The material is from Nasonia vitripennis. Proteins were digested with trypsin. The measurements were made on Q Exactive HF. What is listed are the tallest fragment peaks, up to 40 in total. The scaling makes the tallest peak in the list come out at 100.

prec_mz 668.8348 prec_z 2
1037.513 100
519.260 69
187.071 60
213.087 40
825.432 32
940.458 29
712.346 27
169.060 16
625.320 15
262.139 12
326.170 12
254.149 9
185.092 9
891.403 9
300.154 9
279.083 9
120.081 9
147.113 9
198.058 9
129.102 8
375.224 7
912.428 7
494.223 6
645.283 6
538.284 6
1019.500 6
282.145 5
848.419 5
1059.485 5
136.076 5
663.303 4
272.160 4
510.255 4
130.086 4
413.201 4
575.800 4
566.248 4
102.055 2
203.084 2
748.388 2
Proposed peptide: EGLPDLSSYLDK, probability 99%
Chemical formula: C59H93N13O22; Theoretical neutral mass: 1335.6558 Da; Matched intensity: 86%; Cleavages seen: 10 of 11; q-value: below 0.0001; Source protein: Tr-type G domain-containing protein (A0A7M7G7I0); Protein positions: 832-843; Neutral mass: 1335.655 Da; Order taken from the database: E1-G2
Peak annotations: 102.06 (a1), 129.10 (y1-H2O), 130.09 (y1-NH3), 136.08 (Imm-Y), 147.11 (y1), 169.06 (b2-H2O), 185.09 (int PD-CO), 187.07 (b2), 213.09 (int PD), 262.14 (y2), 272.16 (a3), 282.15 (b3-H2O), 300.15 (b3), 326.17 (int LPD), 375.22 (y3), 413.20 (int PDLS), 494.22 (b5-H2O), 510.26 (y9-H2O++), 519.26 (y9++), 538.28 (y4), 575.80 (y10++), 625.32 (b6), 712.35 (b7), 825.43 (y7), 940.46 (y8), 1019.50 (y9-H2O), 1037.51 (y9)